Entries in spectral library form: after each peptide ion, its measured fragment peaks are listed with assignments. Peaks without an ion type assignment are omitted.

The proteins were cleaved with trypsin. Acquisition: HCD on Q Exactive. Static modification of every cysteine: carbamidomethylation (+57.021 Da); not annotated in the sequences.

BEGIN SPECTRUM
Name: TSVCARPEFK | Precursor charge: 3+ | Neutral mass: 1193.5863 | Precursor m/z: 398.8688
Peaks
mz 120.08 intensity 955 F immonium;
mz 129.10 intensity 953 y1-H2O;
mz 130.09 intensity 453 y1-NH3;
mz 133.04 intensity 467 C(cam) immonium;
mz 147.11 intensity 521 y1;
mz 159.11 intensity 999 internal SV-CO;
mz 161.09 intensity 647 a2;
mz 187.11 intensity 219 internal SV;
mz 189.09 intensity 295 b2;
mz 294.18 intensity 473 y2;
mz 454.23 intensity 614 y7++;
mz 503.76 intensity 284 y8++;
mz 520.28 intensity 153 y4;
mz 547.28 intensity 263 y9++;
mz 747.42 intensity 375 y6;
mz 890.42 intensity 113 y7-NH3;
mz 907.45 intensity 963 y7
END SPECTRUM
Estimated confidence: secure